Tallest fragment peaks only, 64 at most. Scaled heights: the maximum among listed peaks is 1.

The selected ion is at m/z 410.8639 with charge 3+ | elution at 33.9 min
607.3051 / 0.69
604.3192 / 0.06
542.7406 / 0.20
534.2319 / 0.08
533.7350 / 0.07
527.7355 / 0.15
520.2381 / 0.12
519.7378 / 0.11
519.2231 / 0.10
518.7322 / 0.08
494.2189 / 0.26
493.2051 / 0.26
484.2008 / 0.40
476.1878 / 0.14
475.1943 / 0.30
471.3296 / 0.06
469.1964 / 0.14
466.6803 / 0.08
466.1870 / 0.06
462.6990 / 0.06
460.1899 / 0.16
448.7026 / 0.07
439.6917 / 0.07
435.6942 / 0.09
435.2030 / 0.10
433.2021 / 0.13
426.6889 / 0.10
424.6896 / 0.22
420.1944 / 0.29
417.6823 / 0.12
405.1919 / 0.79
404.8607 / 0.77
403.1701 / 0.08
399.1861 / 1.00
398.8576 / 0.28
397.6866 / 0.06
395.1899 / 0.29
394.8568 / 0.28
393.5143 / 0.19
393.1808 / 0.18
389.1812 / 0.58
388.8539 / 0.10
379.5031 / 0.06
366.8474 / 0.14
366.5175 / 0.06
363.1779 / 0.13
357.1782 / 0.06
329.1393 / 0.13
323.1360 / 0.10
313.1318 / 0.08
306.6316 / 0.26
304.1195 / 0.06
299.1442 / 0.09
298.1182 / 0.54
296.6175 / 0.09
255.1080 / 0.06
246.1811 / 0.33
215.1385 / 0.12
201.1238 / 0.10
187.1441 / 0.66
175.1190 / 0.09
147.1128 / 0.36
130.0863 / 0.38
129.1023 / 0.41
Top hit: unassigned
Precursor neutral mass: 1229.570 Da

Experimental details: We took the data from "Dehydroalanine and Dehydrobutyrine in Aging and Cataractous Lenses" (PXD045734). Sample from Homo sapiens. The digest was prepared with trypsin. The instrument was Q Exactive, and the fragmentation method was HCD.